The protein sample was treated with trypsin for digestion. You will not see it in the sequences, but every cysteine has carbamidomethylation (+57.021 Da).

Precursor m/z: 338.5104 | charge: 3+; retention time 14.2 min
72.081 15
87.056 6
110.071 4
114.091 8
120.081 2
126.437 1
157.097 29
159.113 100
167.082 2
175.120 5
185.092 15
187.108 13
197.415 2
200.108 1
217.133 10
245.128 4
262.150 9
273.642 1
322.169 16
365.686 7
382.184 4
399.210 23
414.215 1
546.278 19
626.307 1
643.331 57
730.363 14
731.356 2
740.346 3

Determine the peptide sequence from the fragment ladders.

A neutral mass of 1012.509 Da follows from the precursor at m/z 338.5104 with charge 3+.

y ions read from the C-terminal end; the starting point is water plus a proton (19.018):
y1 175.120: +156.102 = R
y2 262.150: +87.030 = S
y3 399.210: +137.060 = H
y4 546.278: +147.068 = F
y5 643.331: +97.053 = P
y6 730.363: +87.032 = S
From the last y ion to the intact peptide (MH+): 283.15 = residues left unassigned

So far the sequence reads <283.15>SPFHSR, with masses in place of the unread parts.

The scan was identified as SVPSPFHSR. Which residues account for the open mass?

283.15 = SVP (calculated 283.153)
The whole peptide comes to 1012.509 Da, against 1012.509 measured.

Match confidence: 99%
Labelled peaks:
y1	175.120
y2	262.150
y3	399.210
y3^2	200.108
y4	546.278
y4^2	273.642
y5	643.331
y5^2	322.169
y6	730.363
y6^2	365.686
y7^2	414.215
b2	187.108
y3-17	382.184
y5-17	626.307
a2	159.113
int PS-28	157.097
int PS-18	167.082
int PS	185.092
int PF-28	217.133
int PF	245.128
immonium V	72.081
immonium H	110.071
immonium F	120.081